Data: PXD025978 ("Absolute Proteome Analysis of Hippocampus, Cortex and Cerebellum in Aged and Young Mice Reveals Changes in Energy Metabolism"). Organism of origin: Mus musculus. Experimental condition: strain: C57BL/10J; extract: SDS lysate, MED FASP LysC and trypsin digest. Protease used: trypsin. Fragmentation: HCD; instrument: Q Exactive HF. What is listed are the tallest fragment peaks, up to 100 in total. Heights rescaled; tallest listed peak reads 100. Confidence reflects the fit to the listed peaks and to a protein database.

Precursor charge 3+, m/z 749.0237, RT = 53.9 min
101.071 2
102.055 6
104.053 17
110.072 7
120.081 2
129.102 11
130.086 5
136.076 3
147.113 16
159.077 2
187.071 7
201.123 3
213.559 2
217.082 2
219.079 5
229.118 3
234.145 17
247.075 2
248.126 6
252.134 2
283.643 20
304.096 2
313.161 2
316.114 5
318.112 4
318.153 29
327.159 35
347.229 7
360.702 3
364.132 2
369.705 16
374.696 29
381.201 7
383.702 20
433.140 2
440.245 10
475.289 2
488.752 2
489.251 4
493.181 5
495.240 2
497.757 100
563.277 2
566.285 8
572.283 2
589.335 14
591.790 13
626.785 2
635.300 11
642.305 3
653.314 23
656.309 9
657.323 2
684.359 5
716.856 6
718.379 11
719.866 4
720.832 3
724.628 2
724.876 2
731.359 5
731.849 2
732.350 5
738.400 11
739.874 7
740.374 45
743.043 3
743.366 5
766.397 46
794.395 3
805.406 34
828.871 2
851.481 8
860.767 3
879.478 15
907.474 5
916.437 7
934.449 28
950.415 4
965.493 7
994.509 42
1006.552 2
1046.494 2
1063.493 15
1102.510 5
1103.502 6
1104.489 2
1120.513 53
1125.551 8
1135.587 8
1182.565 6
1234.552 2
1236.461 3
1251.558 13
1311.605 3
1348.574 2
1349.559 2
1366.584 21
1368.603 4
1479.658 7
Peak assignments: 147.113 = y1, 234.145 = y2, 347.229 = y3, 475.289 = y4, 589.335 = y5, 718.379 = y6, 805.406 = y7, 934.449 = y8, 1063.493 = y9, 1120.513 = y10, 1251.558 = y11, 1366.584 = y12, 1479.658 = y13, 381.201 = b3, 495.240 = b4, 248.126 = b4^2, 566.285 = b5, 283.643 = b5^2, 653.314 = b6, 327.159 = b6^2, 766.397 = b7, 383.702 = b7^2, 879.478 = b8, 440.245 = b8^2, 994.509 = b9, 497.757 = b9^2, 1125.551 = b10, 563.277 = b10^2, 1182.565 = b11, 591.790 = b11^2, 1311.605 = b12, 656.309 = b12^2, 720.832 = b13^2, 828.871 = b15^2, 129.102 = y1-H2O, 130.086 = y1-NH3, 916.437 = y8-H2O, 1102.510 = y10-H2O, 1348.574 = y12-H2O, 1349.559 = y12-NH3, 635.300 = b6-H2O, 318.153 = b6-H2O^2, 374.696 = b7-H2O^2, 488.752 = b9-H2O^2, 489.251 = b9-NH3^2, 738.400 = a7, 851.481 = a8, 159.077 = internal-AS, 187.071 = internal-GE, 201.123 = internal-SI, 217.082 = internal-ES, 219.079 = internal-DM-CO, 229.118 = internal-ID, 247.075 = internal-DM, 304.096 = internal-DMG, 316.114 = internal-GEE, 318.112 = internal-MGE, 433.140 = internal-DMGE, 101.071 = imm Q, 102.055 = imm E, 104.053 = imm M, 110.072 = imm H
Interpretation: RSHNASIIDMGEESENQLSK (high, 99%)
Modifications: none
Formula: C90H149N29O36S
Theoretical neutral mass: 2244.0441 Da
Precursor mass error: +2.3 ppm
Backbone bonds with an ion: 17 of 19
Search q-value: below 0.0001
Taxon: Mus musculus
Residues the ladder does not order: R1-H3